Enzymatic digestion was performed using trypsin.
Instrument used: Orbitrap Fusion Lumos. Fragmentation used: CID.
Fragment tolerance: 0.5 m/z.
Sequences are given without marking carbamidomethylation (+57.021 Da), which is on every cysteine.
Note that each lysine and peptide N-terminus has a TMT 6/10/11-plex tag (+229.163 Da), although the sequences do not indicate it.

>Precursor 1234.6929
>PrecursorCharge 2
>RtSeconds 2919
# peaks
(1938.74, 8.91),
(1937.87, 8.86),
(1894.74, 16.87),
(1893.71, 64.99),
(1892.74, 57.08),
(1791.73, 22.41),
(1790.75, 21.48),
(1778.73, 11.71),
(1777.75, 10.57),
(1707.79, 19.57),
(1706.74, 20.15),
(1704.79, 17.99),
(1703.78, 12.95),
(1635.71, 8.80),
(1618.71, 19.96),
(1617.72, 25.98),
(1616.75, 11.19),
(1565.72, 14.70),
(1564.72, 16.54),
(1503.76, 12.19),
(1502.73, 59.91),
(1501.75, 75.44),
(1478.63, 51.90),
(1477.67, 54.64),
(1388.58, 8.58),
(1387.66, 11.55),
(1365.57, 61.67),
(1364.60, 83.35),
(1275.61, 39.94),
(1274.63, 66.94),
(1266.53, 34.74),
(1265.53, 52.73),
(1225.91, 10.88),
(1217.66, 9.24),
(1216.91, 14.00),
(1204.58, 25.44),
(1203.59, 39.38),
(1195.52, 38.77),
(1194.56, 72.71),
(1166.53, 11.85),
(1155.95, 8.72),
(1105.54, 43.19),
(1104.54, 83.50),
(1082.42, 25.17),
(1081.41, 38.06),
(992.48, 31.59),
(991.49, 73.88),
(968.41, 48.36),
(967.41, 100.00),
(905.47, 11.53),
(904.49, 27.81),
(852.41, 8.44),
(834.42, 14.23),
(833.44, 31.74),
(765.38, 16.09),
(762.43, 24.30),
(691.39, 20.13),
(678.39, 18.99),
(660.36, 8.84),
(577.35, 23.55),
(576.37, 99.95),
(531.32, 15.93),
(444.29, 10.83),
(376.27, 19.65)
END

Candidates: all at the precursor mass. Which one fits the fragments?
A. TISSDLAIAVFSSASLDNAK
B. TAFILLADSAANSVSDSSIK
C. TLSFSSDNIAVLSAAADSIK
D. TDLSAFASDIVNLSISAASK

Best fit: C

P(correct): 0.99
Labelled peaks:
m/z 967.41: b7+
m/z 576.37: y3+
m/z 1104.54: y9+
m/z 1364.60: b11+
m/z 1501.75: y13+
m/z 991.49: y8+
m/z 1194.56: b9+
m/z 1274.63: y11+
m/z 1893.71: b17+ 13C
m/z 1365.57: b11+ 13C
m/z 1502.73: y13+ 13C
m/z 1892.74: b17+
m/z 1477.67: b12+
m/z 1265.53: b10+
m/z 1478.63: b12+ 13C
m/z 968.41: b7+ 13C
m/z 1105.54: y9+ 13C
m/z 1275.61: y11+ 13C
m/z 1203.59: y10+
m/z 1195.52: b9+ 13C
m/z 1081.41: b8+
m/z 1266.53: b10+ 13C
m/z 833.44: y6+
m/z 992.48: y8+ 13C
m/z 904.49: y7+
m/z 1617.72: b14-H2O+
m/z 1204.58: y10+ 13C
m/z 1082.42: b8+ 13C
m/z 762.43: y5+
m/z 577.35: y3+ 13C
m/z 1791.73: y16+ 13C
m/z 1790.75: y16+
m/z 1706.74: b15+
m/z 691.39: y4+
m/z 376.27: y1+
m/z 1707.79: b15+ 13C
m/z 678.39: b4+
m/z 1564.72: b13+
m/z 765.38: b5+
m/z 531.32: b3+
m/z 1565.72: b13+ 13C
m/z 1703.78: y15+
m/z 1166.53: a9+
m/z 1778.73: b16+ 13C
m/z 1387.66: y12+
m/z 905.47: y7+ 13C
m/z 1616.75: y14+
m/z 444.29: b2+
m/z 1777.75: b16+
m/z 1938.74: y17+ 13C
m/z 1937.87: y17+
m/z 660.36: b4-H2O+
m/z 1635.71: b14+
m/z 1388.58: y12+ 13C
m/z 852.41: b6+